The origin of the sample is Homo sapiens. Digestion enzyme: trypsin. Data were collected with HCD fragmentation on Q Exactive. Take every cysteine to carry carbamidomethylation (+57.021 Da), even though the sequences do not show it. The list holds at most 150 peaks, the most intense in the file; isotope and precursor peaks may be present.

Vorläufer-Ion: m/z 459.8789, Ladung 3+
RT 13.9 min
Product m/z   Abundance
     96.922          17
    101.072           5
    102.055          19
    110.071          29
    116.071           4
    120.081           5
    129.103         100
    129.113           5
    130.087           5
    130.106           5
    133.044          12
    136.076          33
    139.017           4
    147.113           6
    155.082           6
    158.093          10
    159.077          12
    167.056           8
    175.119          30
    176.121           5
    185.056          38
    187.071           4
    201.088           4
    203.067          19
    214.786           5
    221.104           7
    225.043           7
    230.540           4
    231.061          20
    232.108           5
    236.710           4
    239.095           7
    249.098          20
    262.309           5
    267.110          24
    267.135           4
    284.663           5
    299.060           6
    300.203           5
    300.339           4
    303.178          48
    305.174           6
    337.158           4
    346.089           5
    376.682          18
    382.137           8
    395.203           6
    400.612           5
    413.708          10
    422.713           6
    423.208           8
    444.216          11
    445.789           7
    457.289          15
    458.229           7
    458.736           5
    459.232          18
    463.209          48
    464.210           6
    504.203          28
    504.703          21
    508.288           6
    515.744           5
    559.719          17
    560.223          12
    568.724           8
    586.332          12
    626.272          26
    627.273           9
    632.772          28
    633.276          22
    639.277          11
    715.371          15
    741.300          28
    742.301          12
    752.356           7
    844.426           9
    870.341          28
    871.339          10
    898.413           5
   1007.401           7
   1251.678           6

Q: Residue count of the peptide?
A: 11 residues long.

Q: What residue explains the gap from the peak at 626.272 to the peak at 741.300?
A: Taking the difference yields 115.028, in agreement with aspartate (D), residue mass 115.027.

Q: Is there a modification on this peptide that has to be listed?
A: No.

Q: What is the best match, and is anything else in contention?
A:
* LKEHEDYCGAR | secure, 99%

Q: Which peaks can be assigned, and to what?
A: immonium E at 102.055 | immonium H at 110.071 | immonium R at 129.113 | immonium C(cam) at 133.044 | immonium Y at 136.076 | y1-NH3+ at 158.093 | y1+ at 175.119 | y1+ 13C at 176.121 | y4++ at 232.108 | int. EH-H2O at 249.098 | int. EH at 267.110 | y3+ at 303.178 | b6++ at 376.682 | int. HED at 382.137 | int. KEH at 395.203 | y4+ at 463.209 | y4+ 13C at 464.210 | y8++ at 504.203 | y8++ 13C at 504.703 | b4+ at 508.288 | y9-H2O++ at 559.719 | y9-H2O++ 13C at 560.223 | y9++ at 568.724 | y5+ at 626.272 | y5+ 13C at 627.273 | y10++ at 632.772 | y10++ 13C at 633.276 | y6+ at 741.300 | y6+ 13C at 742.301 | b6+ at 752.356 | y7+ at 870.341 | y7+ 13C at 871.339 | y8+ at 1007.401

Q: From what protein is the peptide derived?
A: TRAF-type zinc finger domain-containing protein 1 (TRAFD1, O14545), residues 102 to 112.